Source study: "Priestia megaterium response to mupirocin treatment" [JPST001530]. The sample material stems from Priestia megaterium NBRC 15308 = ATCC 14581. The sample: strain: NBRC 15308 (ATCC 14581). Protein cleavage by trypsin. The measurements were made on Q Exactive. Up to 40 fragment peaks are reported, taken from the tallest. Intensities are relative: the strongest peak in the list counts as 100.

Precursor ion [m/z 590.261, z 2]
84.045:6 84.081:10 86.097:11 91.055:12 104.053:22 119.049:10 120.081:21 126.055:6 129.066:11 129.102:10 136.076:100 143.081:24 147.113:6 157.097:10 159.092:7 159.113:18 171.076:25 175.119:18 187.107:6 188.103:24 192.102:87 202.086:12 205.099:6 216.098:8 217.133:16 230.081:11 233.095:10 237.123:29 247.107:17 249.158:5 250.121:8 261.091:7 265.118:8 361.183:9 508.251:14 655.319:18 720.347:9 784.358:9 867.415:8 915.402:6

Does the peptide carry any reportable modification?
No, none to report.

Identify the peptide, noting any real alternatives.
YTMEFFGER
How sure: 99%

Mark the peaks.
immonium E-H2O	84.045
immonium M	104.053
immonium F	120.081
immonium Y	136.076
y1	175.119
internal FG	205.099
internal TM	233.095
a2	237.123
b2-H2O	247.107
internal ME	261.091
b2	265.118
y3	361.183
y4	508.251
y5	655.319
y6	784.358
y7	915.402

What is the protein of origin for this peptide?
Threonylcarbamoyladenosine tRNA methylthiotransferase MtaB (BG04_1553, A0A0B6AIC2), residues 275 to 283.